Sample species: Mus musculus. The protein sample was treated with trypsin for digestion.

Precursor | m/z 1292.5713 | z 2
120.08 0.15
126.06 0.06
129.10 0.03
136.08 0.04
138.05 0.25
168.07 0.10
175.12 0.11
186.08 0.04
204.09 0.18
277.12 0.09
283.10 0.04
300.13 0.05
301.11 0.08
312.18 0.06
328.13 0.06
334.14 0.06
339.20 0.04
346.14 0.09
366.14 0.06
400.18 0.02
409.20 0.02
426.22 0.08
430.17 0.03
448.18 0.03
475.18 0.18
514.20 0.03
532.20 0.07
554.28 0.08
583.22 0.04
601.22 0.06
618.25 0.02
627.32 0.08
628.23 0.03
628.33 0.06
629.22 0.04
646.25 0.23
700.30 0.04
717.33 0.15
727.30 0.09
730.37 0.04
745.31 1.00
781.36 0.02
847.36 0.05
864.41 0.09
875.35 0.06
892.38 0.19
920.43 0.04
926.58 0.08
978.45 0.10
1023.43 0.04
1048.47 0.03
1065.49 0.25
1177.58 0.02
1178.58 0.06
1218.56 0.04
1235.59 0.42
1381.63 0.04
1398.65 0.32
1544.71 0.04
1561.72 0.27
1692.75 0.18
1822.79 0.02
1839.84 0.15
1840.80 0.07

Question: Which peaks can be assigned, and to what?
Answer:
| m/z | ion |
|---|---|
| 120.08 | Imm-F |
| 136.08 | Imm-Y |
| 175.12 | y1 |
| 277.12 | internal-FE |
| 283.10 | internal-EGN-H2O |
| 301.11 | internal-EGN |
| 312.18 | y2 |
| 328.13 | b3-H2O |
| 334.14 | internal-FEG |
| 346.14 | b3 |
| 400.18 | internal-EGNV |
| 409.20 | y3-NH3 |
| 426.22 | y3 |
| 448.18 | internal-FEGN |
| 475.18 | b4 |
| 514.20 | b5-H2O |
| 532.20 | b5 |
| 554.28 | y4 |
| 618.25 | a6 |
| 628.23 | b6-H2O |
| 629.22 | b6-NH3 |
| 646.25 | b6 |
| 727.30 | b7-H2O |
| 745.31 | b7 |
| 781.36 | y12(2+) |
| 864.41 | y6 |
| 875.35 | b8-NH3 |
| 892.38 | b8 |
| 978.45 | y7 |
| 1023.43 | b9 |
| 1048.47 | y8-NH3 |
| 1065.49 | y8 |
| 1178.58 | y9 |
| 1218.56 | y10-NH3 |
| 1235.59 | y10 |
| 1381.63 | y11-NH3 |
| 1398.65 | y11 |
| 1561.72 | y12 |
| 1692.75 | y13 |
| 1822.79 | y14-NH3 |
| 1839.84 | y14 |

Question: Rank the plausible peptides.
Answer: [Gln->pyro-Glu]-QSFEGNVFMYYGLSNFYQNHR
ID confidence: 0.99

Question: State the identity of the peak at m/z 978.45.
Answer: You are looking at y7 at m/z 978.45, which corresponds to the last 7 residues (NFYQNHR), charge 1+.

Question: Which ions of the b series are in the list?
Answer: b3, b4, b5, b6, b7, b8 and b9.